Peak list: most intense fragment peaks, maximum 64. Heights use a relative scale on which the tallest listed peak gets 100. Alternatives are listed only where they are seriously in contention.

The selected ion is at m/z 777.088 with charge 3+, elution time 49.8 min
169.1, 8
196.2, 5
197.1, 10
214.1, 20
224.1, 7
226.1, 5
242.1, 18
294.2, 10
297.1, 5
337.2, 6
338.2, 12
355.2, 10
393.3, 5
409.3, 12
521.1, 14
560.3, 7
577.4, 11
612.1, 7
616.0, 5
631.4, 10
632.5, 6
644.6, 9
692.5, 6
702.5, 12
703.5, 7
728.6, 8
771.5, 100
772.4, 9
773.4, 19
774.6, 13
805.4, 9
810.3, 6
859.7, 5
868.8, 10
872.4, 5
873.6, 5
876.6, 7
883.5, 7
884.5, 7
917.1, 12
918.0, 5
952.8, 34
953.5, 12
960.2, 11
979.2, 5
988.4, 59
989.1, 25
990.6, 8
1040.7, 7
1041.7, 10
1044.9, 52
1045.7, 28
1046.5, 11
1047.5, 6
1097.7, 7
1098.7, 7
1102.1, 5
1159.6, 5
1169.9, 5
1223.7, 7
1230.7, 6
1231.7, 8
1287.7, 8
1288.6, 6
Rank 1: QLIAADVNRDGSVNAIDLAVFK
Match probability: 99%
Alternative assignments: none
Modifications: none
Calculated mass: 2328.2438 Da
Share of listed intensity explained: 57%
Backbone bonds with an ion: 11 of 21
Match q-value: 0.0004
Precursor neutral mass: 2328.242 Da
Order taken from the database: Q1-L2, V7-V13, D17-A19, F21-K22
Peak identities:
771.5  precursor-H2O+++
988.4  y19++
1044.9  y20++
952.8  y18++
214.1  a2
242.1  b2
409.3  b4-NH3
953.5  a9
917.1  y17++
338.2  b3-NH3
577.4  y5 or b11++
960.2  b19-H2O++
355.2  b3
197.1  y3++
294.2  y2
805.4  y7
990.6  y9
876.6  y8
560.3  y5-NH3
224.1  b2-H2O
692.5  y6
337.2  b3-H2O
859.7  y16++
393.3  y3
1159.6  y11-NH3

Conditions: Conditions of this sample: organism: Ruminiclostridium cellulolyticum + Desulfovibrio vulgaris + Methanospirillum hungatei + Methanosaeta concilii; strain: H10 + Hildenborough + JF-1 + GP6; material: cells (quad-culture cell pellet); medium: modified VM medium with 10 g/L cellulose. Protease used: trypsin. Spectra were recorded on LTQ Orbitrap Elite using HCD fragmentation. Fragment tolerance: 0.5 m/z.